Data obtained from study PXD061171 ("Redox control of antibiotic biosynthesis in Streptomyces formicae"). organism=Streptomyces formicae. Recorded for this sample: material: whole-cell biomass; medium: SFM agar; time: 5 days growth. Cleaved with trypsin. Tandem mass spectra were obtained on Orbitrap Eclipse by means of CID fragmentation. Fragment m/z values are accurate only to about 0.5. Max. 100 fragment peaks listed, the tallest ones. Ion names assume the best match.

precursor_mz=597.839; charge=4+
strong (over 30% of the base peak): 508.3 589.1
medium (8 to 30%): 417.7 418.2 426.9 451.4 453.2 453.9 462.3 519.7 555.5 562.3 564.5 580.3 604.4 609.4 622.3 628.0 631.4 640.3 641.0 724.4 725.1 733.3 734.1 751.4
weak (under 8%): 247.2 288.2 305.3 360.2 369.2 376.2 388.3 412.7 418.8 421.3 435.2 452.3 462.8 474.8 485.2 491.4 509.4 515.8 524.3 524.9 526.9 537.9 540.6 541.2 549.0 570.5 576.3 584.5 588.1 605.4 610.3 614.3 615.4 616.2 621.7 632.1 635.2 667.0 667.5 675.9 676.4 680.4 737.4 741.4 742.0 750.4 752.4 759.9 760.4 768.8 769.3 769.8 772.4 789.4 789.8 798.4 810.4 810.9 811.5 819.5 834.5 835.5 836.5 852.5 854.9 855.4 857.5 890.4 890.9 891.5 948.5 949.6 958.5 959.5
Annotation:
- y1 +K(tmtpro), 451.4
- y2 +G, 508.3
- y3 +T, 609.4
- y4 +A, 680.4
- y6++ +LL, 453.9
- y9++ +PEF, 640.3
- y10++ +A, 675.9
- y13++ +TAD, 819.5
- b3 +(tmtpro)-EGL, 604.4
- b4 +F, 751.4
- b5 +T, 852.5
- b5++, 426.9
- b6++ +A, 462.3
- b8++ +DA, 555.5
- y9-H2O++, 631.4
- y11-H2O++, 724.4
- b5-H2O, 834.5
- a3, 576.3
- y1 isotope, 452.3
- y2 isotope, 509.4
- b3 isotope, 605.4
- y3 isotope, 610.3
- b4 isotope, 752.4
Candidate peptides: {"(tmtpro)-EGLFTADAPEFLLATGK(tmtpro)": 0.99}
PTMs: a TMTpro tag on the N-terminus and a TMTpro tag on K17 | Molecular formula: C98[13C]14H176N20[15N]4O32 | Calculated monoisotopic mass: 2387.3234 Da | Intensity explained: 30% | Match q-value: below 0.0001 | Protein match: PNPLA domain-containing protein (KY5_6746c, A0A291QJW7) | Residues: 96-112 | Precursor neutral mass: 2387.327 Da